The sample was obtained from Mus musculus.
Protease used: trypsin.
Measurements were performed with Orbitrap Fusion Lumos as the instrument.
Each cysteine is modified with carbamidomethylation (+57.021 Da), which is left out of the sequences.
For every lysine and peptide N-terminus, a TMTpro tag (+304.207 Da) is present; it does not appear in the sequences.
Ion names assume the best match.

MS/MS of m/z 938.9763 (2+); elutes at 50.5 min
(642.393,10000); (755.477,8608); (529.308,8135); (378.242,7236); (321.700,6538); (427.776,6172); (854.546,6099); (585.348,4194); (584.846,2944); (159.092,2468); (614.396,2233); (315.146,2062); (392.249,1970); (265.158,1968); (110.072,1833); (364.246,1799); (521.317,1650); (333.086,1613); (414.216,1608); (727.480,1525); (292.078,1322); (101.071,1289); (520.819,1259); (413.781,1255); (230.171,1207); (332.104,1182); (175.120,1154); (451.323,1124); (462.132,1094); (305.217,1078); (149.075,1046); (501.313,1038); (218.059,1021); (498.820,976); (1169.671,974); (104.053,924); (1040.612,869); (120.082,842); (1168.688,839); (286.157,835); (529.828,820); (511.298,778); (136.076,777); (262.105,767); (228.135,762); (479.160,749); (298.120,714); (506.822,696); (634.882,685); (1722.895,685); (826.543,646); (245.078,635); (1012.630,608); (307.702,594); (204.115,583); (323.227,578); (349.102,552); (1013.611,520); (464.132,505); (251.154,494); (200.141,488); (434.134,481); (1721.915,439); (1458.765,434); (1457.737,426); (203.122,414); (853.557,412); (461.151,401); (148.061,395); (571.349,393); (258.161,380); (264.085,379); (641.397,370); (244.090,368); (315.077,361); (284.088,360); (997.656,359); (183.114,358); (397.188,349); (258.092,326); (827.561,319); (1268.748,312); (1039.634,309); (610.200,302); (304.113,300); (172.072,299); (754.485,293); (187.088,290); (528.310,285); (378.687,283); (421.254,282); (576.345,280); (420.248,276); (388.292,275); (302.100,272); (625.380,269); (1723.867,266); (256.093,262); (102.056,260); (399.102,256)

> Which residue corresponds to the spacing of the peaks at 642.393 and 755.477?
Gap 113.084: leucine or isoleucine (L/I), residue mass 113.084.

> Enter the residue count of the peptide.
The peptide is 13 residues long.

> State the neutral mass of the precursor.
Applying (m/z − 1.00728) × 2 yields 1875.938 Da.

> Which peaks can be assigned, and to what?
148.061 is y1; 262.105 is y2; 479.160 is y4; 610.200 is y5; 392.249 is b1; 529.308 is b2; 642.393 is b3; 755.477 is b4; 854.546 is b5; 520.819 is b6++; 1168.688 is b7; 584.846 is b7++; 245.078 is y2-NH3; 302.100 is y3-NH3; 461.151 is y4-H2O; 462.132 is y4-NH3; 511.298 is b2-H2O; 625.380 is b8-H2O++; 501.313 is a2; 614.396 is a3; 727.480 is a4; 172.072 is int GN; 200.141 is int QV-CO; 218.059 is int CG; 228.135 is int QV; 258.161 is int VW-CO; 264.085 is int MC-CO; 286.157 is int VW; 292.078 is int MC; 315.146 is int WQ; 332.104 is int CGN; 349.102 is int MCG; 414.216 is int VWQ; 101.071 is imm(Q); 102.056 is imm(E); 104.053 is imm(M); 110.072 is imm(H); 159.092 is imm(W); 305.217 is whole tag; 585.348 is b7++ M+1

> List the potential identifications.
SHLIVWQVMCGNE, very high, 99%

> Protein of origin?
C-Jun-amino-terminal kinase-interacting protein 4 (Spag9, Q58A65), residues 1309 to 1321.

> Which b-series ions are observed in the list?
b1, b2, b3, b4, b5, b6 and b7.

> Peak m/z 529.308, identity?
The peak at m/z 529.308 belongs to b2, i.e. the first 2 residues (SH), charge 1+.